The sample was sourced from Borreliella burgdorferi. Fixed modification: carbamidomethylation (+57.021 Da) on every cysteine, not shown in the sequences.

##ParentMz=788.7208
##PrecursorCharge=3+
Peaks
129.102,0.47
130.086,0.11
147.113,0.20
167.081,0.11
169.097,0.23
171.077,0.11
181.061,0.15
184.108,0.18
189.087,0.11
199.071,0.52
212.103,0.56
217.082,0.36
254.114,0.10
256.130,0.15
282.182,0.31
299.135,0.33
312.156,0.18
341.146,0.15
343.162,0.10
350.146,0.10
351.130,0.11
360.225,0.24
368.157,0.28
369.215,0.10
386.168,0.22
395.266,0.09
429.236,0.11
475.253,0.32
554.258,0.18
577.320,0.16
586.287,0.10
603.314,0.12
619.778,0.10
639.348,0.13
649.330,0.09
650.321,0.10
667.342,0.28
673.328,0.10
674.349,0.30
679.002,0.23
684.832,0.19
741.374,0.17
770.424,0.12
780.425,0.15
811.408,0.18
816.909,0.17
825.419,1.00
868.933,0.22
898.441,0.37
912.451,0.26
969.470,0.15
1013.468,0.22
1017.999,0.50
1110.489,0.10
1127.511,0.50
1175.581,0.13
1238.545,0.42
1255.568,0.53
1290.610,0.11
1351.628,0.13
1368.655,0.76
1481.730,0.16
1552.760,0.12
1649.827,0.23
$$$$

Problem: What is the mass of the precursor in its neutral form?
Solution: Mass (neutral) 2363.141 Da, computed as (m/z − 1.00728) × 3.

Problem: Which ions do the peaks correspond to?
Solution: {"y1 +K": 147.113, "y3 +NV": 360.225, "y4 +N(+0.98)": 475.253, "y5 +Q": 603.314, "y6 +A": 674.349, "y7 +H": 811.408, "y8 +S": 898.441, "y9 +D": 1013.468, "y10 +N": 1127.511, "y11 +Q": 1255.568, "y12 +I": 1368.655, "y12(2+)": 684.832, "y13 +I": 1481.730, "y13(2+)": 741.374, "y15 +PA": 1649.827, "y15(2+)": 825.419, "y16(2+) +S": 868.933, "y17(2+) +S": 912.451, "y18(2+) +N": 969.470, "y19(2+) +P": 1017.999, "y19(3+)": 679.002, "b2 +ES": 217.082, "y1-18": 129.102, "y1-17": 130.086, "y5-17": 586.287, "y10-17": 1110.489, "y11-17": 1238.545, "y11-17(2+)": 619.778, "y12-17": 1351.628, "y15-17(2+)": 816.909, "b2-18": 199.071, "b3-18": 312.156, "a2": 189.087, "PA internal": 169.097, "PN-28 internal": 184.108, "PN internal": 212.103, "SPA internal": 256.130, "PAI internal": 282.182, "PNS internal": 299.135, "SSPA internal": 343.162, "SPAI internal": 369.215, "PNSS internal": 386.168, "PAII internal": 395.266, "PNSSPA internal": 554.258}

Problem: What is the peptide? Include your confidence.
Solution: ESLPNSSPAIIQNDSHAQN(+0.98)NVK
Estimated confidence: highly likely
Next best: ESLPNSSPAIIQNDSHAQNN(+0.98)VK (less likely)
The doubt is over which residue is modified.